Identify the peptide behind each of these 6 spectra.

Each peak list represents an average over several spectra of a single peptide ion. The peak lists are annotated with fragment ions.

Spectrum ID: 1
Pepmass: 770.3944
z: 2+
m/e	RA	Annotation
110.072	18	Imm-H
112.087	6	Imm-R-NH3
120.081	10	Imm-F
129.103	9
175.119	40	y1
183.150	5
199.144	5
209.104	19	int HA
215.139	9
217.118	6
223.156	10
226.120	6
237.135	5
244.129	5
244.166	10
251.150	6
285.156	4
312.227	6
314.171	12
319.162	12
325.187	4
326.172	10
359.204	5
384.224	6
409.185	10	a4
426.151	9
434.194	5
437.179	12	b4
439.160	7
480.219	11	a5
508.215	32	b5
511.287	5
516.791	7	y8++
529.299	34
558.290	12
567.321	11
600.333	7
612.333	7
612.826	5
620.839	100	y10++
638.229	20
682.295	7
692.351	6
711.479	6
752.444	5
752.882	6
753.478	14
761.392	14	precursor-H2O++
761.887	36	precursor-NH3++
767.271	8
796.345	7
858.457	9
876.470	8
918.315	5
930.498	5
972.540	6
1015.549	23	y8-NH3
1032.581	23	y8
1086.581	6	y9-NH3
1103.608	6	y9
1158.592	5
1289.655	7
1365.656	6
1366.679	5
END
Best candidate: PSDHAPVWATFRR - 90%
Cleavages seen: 4 of 12

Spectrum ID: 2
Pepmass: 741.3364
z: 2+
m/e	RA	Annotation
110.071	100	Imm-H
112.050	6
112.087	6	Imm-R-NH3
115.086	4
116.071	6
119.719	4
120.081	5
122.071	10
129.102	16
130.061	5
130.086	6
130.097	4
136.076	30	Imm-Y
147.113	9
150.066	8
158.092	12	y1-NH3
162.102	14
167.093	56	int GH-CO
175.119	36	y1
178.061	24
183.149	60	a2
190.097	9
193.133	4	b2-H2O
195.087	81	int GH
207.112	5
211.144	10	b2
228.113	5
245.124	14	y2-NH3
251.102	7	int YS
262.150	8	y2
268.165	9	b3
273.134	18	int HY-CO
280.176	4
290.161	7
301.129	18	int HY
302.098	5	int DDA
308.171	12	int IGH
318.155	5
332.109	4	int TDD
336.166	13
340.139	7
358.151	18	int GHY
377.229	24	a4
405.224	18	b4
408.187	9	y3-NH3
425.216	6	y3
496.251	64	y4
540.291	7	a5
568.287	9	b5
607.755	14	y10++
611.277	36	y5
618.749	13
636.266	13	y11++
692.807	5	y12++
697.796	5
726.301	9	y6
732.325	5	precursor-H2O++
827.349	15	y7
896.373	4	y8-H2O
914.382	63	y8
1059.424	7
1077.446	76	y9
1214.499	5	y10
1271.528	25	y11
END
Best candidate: PIGHYSTDDAYSR - 99%
Cleavages seen: 12 of 12

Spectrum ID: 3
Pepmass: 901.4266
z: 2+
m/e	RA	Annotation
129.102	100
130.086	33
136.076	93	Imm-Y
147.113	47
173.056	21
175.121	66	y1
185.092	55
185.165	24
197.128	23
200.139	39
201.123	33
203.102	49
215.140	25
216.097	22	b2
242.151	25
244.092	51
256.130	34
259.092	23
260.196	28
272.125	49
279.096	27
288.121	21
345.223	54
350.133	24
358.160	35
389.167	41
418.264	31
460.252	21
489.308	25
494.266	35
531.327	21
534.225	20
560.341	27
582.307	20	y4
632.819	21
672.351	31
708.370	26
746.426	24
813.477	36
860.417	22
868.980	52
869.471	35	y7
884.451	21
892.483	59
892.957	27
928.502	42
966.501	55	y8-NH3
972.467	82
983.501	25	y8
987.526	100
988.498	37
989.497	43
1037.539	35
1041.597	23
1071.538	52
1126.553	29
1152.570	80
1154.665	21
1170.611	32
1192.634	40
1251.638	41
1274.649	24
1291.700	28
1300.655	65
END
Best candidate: QSLDDLM[Oxidation]NSSLYLMR - 90%
Cleavages seen: 5 of 14

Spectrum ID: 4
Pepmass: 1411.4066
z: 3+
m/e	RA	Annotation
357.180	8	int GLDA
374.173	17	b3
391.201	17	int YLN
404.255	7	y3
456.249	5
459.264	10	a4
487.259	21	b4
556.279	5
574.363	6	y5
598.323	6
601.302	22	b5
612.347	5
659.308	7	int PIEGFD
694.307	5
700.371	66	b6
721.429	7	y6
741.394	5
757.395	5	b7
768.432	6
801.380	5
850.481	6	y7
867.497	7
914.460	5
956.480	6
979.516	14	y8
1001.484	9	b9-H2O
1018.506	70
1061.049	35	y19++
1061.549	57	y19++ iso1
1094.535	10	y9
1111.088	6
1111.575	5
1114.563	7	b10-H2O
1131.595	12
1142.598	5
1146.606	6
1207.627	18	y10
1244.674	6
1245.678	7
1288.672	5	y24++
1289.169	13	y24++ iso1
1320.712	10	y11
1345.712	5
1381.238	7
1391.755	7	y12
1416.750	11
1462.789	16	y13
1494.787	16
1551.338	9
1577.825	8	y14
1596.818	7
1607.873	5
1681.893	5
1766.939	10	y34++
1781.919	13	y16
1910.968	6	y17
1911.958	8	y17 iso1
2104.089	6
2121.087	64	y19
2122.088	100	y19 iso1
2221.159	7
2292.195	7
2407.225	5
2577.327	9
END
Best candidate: Q[Gln->pyro-Glu]VYLNVGN[Deamidated]FLLGVAALGLDAVPIEGFDAAILDEEFGLKEK - 99%
Cleavages seen: 20 of 39

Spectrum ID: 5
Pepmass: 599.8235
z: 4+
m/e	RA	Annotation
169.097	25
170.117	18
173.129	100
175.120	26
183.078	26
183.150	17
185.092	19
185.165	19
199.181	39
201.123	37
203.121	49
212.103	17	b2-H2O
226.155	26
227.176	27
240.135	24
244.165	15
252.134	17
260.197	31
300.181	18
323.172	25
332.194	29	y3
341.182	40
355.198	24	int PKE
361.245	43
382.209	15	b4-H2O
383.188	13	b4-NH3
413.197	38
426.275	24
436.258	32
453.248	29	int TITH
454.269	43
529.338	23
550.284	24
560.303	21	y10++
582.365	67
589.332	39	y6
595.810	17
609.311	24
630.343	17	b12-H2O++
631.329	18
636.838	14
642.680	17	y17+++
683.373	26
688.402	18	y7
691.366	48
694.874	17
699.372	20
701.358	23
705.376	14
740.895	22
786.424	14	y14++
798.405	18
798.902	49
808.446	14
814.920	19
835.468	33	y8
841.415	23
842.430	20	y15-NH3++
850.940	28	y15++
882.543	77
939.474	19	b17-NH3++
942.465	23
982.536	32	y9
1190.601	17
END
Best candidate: QTAVAPKETITHHFFVSGIGQK - 99%
Cleavages seen: 9 of 21

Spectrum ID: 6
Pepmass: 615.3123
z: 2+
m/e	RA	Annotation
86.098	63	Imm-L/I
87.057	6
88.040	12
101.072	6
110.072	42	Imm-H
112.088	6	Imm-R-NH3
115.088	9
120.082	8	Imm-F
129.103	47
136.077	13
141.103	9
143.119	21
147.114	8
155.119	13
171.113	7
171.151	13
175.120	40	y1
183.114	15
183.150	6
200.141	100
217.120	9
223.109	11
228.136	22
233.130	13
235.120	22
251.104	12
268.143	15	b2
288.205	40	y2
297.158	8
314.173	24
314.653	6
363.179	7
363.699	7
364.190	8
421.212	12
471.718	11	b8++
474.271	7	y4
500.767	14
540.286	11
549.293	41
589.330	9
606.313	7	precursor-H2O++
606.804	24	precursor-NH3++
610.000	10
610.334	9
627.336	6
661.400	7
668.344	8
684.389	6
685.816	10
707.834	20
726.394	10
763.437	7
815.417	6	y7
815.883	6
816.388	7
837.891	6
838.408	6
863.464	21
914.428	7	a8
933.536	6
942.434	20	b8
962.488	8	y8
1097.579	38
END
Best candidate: Q[Gln->pyro-Glu]RFFGHGELR - 99%
Cleavages seen: 5 of 9

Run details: Biological source: Escherichia coli. Fragmentation was carried out by HCD.